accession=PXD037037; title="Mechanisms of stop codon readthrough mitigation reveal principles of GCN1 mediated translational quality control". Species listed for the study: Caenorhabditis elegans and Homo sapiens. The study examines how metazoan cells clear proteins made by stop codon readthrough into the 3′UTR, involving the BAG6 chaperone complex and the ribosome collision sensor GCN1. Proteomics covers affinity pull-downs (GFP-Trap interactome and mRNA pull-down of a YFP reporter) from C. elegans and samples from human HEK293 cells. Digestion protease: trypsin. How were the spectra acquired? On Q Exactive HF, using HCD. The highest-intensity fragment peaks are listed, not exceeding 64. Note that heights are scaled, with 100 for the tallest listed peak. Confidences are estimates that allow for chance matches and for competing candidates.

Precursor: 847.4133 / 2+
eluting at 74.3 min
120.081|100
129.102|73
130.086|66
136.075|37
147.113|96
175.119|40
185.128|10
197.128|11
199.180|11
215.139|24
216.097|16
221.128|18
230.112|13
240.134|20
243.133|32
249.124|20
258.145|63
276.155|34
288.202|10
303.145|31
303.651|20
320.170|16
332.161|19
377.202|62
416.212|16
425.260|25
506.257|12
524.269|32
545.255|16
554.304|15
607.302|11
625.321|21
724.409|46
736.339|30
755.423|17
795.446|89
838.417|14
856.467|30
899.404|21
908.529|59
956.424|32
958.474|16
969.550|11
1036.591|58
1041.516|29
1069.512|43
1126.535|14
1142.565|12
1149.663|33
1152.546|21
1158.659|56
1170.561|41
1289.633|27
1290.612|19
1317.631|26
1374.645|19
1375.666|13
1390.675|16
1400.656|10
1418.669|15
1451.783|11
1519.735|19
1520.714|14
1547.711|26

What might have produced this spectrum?
  YRWTEYGLTFTEK - almost certain, 99%

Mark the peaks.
{"147.113": "y1", "276.155": "y2", "377.202": "y3", "524.269": "y4", "625.321": "y5", "958.474": "y8", "1374.645": "y11", "320.170": "b2", "506.257": "b3", "607.302": "b4", "736.339": "b5", "899.404": "b6", "956.424": "b7", "1069.512": "b8", "1170.561": "b9", "1317.631": "b10", "1418.669": "b11", "1547.711": "b12", "129.102": "y1-H2O", "130.086": "y1-NH3", "258.145": "y2-H2O", "303.145": "b2-NH3", "1152.546": "b9-H2O", "1400.656": "b11-H2O", "1041.516": "a8", "1142.565": "a9", "1289.633": "a10", "1390.675": "a11", "838.417": "prec-H2O²⁺", "197.128": "int. LT-H2O", "215.139": "int. LT", "221.128": "int. TF-CO", "249.124": "int. TF", "120.081": "imm(F)", "136.075": "imm(Y)"}

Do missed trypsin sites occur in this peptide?
Uncut after R2; total 1.